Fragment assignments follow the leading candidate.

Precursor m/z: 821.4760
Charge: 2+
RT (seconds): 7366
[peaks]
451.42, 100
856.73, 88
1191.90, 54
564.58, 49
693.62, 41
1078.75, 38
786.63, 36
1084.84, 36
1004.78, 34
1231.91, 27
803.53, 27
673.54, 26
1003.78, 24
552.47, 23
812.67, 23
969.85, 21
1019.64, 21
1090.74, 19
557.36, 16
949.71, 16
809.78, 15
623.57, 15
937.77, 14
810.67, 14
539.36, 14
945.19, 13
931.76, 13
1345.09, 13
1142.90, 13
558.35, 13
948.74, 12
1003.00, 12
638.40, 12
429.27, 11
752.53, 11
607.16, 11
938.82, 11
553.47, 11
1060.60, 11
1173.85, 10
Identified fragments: y1 = 451.42 | y2 = 564.58 | y3 = 693.62 | y4 = 856.73 | y5 = 969.85 | y6 = 1084.84 | y7 = 1231.91 | y8 = 1345.09 | b6 = 673.54 | b7 = 786.63 | b8 = 949.71 | b9 = 1078.75 | b10 = 1191.90 | b8-H2O = 931.76 | b10-H2O = 1173.85 | precursor-H2O 2+ = 812.67
Rank 1: TPVLFDIYEIK[+304.2071] - almost certain
Modified residues: a TMTpro tag on K11; Theoretical neutral mass: 1640.9350 Da; Precursor error: +1.5 ppm; Intensity explained: 61%; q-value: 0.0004; Source protein: Annexin A11 (ANXA11, P50995); Protein's organism: Homo sapiens; Residues the ladder does not order: T1-V3

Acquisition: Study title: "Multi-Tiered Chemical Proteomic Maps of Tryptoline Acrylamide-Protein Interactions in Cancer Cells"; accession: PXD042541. The sample analysed here came from Homo sapiens. The study maps protein targets of stereochemically defined, alkyne-tagged tryptoline acrylamide electrophiles (stereoprobes) in human cancer cells. It combines protein-directed and cysteine-directed activity-based protein profiling of compound-treated cells. Each run appears to combine several compound treatments in one multiplexed sample. Experimental condition: strain: Ramos; material: cells. Proteins were digested with trypsin. Peptides were fragmented with CID. Fragments were measured at unit resolution, so match them within 0.5 m/z.